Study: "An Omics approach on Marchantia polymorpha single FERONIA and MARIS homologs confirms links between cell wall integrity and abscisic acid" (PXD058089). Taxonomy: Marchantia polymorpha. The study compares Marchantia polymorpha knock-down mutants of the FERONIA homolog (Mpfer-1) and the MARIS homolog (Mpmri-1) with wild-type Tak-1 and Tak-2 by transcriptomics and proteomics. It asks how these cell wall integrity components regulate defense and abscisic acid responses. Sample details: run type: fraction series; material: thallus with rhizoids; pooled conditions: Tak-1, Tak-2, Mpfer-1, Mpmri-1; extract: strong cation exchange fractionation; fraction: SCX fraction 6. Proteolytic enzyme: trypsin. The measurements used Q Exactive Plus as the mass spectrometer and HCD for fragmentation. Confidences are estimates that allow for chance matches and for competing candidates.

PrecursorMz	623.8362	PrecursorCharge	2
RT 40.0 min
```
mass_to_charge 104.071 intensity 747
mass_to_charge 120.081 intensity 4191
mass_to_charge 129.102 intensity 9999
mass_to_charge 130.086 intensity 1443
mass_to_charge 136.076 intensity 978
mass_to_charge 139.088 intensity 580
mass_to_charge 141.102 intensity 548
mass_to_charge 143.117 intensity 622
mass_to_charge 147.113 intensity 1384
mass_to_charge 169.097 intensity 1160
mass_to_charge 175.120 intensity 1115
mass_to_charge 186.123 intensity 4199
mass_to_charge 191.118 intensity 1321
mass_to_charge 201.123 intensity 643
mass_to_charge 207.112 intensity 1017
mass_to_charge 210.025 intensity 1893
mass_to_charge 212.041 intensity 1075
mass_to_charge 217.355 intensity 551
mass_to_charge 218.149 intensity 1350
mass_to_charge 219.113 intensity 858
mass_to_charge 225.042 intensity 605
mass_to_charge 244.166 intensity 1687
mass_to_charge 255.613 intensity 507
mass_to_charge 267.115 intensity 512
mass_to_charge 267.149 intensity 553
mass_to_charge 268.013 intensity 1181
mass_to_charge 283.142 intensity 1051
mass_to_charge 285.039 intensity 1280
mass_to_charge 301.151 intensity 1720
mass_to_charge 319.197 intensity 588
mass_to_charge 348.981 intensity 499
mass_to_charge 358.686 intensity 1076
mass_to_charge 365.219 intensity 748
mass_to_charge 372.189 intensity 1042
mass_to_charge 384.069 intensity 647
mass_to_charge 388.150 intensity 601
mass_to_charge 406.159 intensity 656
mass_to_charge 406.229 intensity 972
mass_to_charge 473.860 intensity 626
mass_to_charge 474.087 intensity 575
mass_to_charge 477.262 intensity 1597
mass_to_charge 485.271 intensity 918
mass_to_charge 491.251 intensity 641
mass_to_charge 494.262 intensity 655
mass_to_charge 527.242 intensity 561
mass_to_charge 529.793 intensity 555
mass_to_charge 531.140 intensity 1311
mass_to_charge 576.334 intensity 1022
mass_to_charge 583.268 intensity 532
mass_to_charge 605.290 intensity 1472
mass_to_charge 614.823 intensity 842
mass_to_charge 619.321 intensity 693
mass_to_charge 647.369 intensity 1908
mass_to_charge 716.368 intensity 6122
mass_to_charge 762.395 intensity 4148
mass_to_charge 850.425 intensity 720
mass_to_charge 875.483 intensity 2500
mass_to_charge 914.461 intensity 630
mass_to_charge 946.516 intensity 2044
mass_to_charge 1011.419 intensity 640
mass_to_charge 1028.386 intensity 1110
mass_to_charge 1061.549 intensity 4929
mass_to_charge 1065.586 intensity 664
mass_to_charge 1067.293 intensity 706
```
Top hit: GKDALDAVASTAK, 99%
Formula: C52H91N15O20
Explained intensity: 51%
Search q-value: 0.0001
Measured neutral mass: 1245.658 Da
Assigned peaks: 129.10 y1-18; 1061.55 y11; 186.12 b2; 762.40 y8; 875.48 y9; 946.52 y10; 647.37 y7; 301.15 b3; 477.26 y5; 130.09 y1-17; 147.11 y1; 218.15 y2; 169.10 b2-17; 283.14 b3-18; 372.19 b4; 576.33 y6; 406.23 y4; 485.27 b5; 614.82 precursor-18^2; 201.12 y2-17; 319.20 y3; 583.27 b6-17